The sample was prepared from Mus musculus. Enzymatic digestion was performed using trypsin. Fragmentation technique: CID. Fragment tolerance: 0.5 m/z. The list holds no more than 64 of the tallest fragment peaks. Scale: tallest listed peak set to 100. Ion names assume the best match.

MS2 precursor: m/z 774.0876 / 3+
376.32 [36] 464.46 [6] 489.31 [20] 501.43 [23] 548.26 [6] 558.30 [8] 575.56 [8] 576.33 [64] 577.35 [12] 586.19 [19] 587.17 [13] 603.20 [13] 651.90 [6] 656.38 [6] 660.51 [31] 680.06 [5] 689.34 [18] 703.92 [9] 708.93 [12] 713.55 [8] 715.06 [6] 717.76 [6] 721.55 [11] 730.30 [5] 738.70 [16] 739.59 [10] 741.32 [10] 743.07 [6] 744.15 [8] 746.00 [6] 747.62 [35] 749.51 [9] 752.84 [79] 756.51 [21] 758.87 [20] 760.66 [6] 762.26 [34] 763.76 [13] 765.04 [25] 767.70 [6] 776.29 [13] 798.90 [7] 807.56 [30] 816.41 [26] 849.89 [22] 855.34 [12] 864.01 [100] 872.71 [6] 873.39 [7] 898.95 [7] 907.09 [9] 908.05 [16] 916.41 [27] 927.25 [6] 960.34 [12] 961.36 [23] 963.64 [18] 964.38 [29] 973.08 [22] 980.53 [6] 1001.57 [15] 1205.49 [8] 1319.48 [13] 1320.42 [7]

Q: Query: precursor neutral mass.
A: 2319.241 Da, where the mass equals 3 times (m/z − 1.00728).

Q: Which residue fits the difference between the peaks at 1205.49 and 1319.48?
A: Observed difference: 113.99. Matching residue: asparagine (N). Residue mass: 114.04.

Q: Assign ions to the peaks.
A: y1 = 376.32, b5++ = 464.46, y2 = 489.31, y7++ = 501.43, y3 = 576.33, y3 13C = 577.35, b7++ = 603.20, b8++ = 660.51, y4 = 689.34, b9++ = 708.93, b4 = 741.32, b11-H2O++ = 807.56, b11++ = 816.41, b12-H2O++ = 864.01, b12++ = 873.39, b13++ = 916.41, y14-H2O++ = 963.64, b14++ = 973.08, y7 = 1001.57, b7 = 1205.49, b8 = 1319.48, b8 13C = 1320.42

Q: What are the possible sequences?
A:
* [+229.1629]-FHQVWYDNPQSISLK[+229.1629] [99%]

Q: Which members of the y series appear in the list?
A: y1, y2, y3, y4 and y7.

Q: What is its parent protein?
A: Di-N-acetylchitobiase (Ctbs, Q8R242), residues 309 to 323.

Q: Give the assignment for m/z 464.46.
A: The m/z 464.46 peak is b5++, meaning the first 5 residues (FHQVW), charge 2+.